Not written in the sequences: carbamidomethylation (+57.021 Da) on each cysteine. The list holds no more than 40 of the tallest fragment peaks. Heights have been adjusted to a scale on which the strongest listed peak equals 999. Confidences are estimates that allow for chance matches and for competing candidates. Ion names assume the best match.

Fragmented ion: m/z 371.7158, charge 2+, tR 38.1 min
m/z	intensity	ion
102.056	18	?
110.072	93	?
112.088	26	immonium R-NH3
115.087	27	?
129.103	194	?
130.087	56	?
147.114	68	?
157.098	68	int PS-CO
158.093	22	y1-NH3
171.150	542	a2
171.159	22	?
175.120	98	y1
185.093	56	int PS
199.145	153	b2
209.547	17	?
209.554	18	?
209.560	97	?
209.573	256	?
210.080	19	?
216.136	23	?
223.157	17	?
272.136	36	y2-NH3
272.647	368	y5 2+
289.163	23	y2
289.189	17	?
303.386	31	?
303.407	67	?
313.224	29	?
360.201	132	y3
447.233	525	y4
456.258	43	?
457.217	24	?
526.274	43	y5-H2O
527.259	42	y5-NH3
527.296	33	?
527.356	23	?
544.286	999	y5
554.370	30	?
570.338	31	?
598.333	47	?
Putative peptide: VVPSANR
Posterior probability: 0.99
PTMs: none; Molecular formula: C31H55N11O10; Theoretical neutral mass: 741.4133 Da; Mass error: +5.0 ppm; Intensity explained: 71%; Observed mass: 741.417 Da; Order not shown by the fragments: none

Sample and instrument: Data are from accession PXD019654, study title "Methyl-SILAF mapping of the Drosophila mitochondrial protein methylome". The biological material was derived from Drosophila melanogaster. The peptides come from proteins digested with trypsin. Precursors were fragmented using HCD.